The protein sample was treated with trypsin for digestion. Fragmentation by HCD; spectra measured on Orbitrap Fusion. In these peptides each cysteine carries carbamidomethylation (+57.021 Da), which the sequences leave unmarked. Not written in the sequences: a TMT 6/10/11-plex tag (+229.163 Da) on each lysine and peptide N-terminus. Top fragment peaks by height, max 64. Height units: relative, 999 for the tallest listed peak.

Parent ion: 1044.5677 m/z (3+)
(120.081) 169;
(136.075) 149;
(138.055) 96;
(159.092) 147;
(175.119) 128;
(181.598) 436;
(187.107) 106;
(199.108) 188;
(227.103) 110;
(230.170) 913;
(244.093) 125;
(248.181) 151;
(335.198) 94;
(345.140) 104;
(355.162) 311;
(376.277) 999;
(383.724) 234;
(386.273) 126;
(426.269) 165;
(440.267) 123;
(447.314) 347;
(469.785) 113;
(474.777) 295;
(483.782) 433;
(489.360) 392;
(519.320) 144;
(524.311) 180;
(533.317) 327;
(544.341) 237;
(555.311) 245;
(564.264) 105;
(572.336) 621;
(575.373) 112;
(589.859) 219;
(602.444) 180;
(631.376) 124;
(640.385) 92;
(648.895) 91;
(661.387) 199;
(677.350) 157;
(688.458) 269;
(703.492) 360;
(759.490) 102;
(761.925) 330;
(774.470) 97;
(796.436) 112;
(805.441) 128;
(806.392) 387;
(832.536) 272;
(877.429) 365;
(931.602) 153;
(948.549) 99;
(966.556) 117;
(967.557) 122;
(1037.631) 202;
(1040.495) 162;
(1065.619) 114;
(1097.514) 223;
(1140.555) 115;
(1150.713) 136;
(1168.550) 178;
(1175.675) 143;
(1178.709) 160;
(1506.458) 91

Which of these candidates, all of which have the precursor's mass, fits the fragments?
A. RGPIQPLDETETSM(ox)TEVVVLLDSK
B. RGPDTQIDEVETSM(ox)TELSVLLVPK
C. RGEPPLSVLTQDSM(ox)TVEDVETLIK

The answer is C. How many b and y ions does each candidate match? 2 for A, 2 for B and 21 for C.

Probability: 0.99
Peak identities:
m/z 187.107: SV internal
m/z 199.108: EP-CO internal
m/z 227.103: EP internal
m/z 230.170: whole tag
m/z 244.093: QD internal
m/z 335.198: b4++
m/z 345.140: TQD internal
m/z 376.277: y1
m/z 383.724: b5++
m/z 386.273: b1
m/z 426.269: b2-NH3
m/z 440.267: b6++
m/z 474.777: b7-H2O++
m/z 483.782: b7++
m/z 489.360: y2
m/z 524.311: b8-H2O++
m/z 533.317: b8++
m/z 544.341: a3
m/z 555.311: b3-NH3
m/z 572.336: b3
m/z 589.859: b9++
m/z 602.444: y3
m/z 631.376: b10-H2O++
m/z 640.385: b10++
m/z 703.492: y4
m/z 761.925: b12++
m/z 796.436: b13-H2O++
m/z 805.441: b13++
m/z 832.536: y5
m/z 931.602: y6
m/z 948.549: b7-H2O
m/z 966.556: b7
m/z 967.557: b7 isotope
m/z 1037.631: a8
m/z 1065.619: b8
m/z 1150.713: a9
m/z 1175.675: y8
m/z 1178.709: b9